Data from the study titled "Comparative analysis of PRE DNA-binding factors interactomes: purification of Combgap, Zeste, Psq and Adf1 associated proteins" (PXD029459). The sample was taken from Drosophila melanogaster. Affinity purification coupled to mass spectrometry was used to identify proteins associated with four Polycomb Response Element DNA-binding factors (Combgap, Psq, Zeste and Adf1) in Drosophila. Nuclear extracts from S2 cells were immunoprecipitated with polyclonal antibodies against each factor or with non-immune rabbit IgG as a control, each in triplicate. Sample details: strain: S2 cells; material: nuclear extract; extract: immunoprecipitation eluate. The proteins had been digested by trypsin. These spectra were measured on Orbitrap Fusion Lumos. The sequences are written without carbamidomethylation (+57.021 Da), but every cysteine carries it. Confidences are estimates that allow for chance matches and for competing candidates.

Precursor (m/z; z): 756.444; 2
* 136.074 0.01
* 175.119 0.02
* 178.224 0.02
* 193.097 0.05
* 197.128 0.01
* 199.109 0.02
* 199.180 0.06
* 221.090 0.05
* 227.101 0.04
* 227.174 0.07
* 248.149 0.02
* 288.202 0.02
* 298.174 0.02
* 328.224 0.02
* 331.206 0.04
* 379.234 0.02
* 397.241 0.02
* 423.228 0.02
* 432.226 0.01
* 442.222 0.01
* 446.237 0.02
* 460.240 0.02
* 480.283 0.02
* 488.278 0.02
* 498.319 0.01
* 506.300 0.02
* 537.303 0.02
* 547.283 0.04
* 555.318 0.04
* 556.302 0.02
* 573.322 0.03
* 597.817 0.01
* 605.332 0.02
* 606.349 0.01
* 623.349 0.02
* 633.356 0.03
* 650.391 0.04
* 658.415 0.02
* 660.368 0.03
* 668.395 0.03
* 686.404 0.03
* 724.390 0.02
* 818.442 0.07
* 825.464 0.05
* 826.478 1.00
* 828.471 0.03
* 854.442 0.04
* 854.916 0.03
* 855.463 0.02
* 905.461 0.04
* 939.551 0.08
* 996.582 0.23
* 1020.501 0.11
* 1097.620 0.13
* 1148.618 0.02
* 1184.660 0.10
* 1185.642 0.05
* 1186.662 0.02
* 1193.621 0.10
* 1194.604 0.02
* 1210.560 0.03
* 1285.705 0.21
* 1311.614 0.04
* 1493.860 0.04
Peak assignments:
ion	m/z
y1	175.119
y2	288.202
y4	488.278
y8	826.478
y9	939.551
y10	996.582
y11	1097.620
y12	1184.660
y13	1285.705
b2	227.174
b3	328.224
b6	573.322
b7	686.404
b4-H2O	397.241
b6-H2O	555.318
b7-H2O	668.395
a2	199.180
a7	658.415
Candidates:
- LLTSTGLPGLAAQ(+0.98)IR (0.95)
Neutral mass: 1510.873 Da